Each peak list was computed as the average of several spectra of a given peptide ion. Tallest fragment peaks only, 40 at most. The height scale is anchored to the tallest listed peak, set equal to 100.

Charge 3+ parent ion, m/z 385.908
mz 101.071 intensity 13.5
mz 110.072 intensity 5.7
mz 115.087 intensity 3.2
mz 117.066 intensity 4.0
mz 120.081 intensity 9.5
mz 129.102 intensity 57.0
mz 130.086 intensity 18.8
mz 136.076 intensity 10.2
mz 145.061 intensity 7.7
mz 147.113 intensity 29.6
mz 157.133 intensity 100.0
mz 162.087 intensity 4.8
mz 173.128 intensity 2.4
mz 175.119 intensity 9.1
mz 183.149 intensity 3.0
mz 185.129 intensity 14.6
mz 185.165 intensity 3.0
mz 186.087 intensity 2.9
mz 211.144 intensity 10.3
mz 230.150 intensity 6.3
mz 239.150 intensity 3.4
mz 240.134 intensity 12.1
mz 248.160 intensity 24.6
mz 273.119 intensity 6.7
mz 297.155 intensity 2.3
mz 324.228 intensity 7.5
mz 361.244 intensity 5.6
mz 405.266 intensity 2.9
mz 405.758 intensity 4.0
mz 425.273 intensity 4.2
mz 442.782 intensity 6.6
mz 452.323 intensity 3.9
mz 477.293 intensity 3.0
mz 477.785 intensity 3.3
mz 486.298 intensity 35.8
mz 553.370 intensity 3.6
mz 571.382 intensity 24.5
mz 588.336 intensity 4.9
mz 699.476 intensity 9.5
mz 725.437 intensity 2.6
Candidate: AISGQKPLITK
Certainty: 99%
Also possible: none
Chemical formula: C52H94N14O15
Calculated mass: 1154.7023 Da
Intensity explained: 85%
Backbone bonds with an ion: 7 of 10
Protein match: Large ribosomal subunit protein uL5 (rplE, P62399)
Location: 59-69
Organism: Escherichia coli
Interpreted peaks:
101.07: Imm-Q
117.07: internal-SG-CO
129.10: y1-H2O
130.09: y1-NH3
145.06: internal-SG
147.11: y1
157.13: a2
183.15: internal-PL-CO
185.13: b2
186.09: internal-GQ
211.14: internal-PL
230.15: y2-H2O
248.16: y2
273.12: internal-SGQ
324.23: internal-PLI
361.24: y3
405.27: y7-H2O 2+
405.76: y7-NH3 2+
425.27: internal-PLIT
442.78: y8 2+
452.32: internal-KPLI
477.29: y9-H2O 2+
477.79: y9-NH3 2+
486.30: y9 2+
553.37: y5-H2O
571.38: y5
699.48: y6

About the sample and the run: Origin (species): Escherichia coli. Fragmentation used: HCD.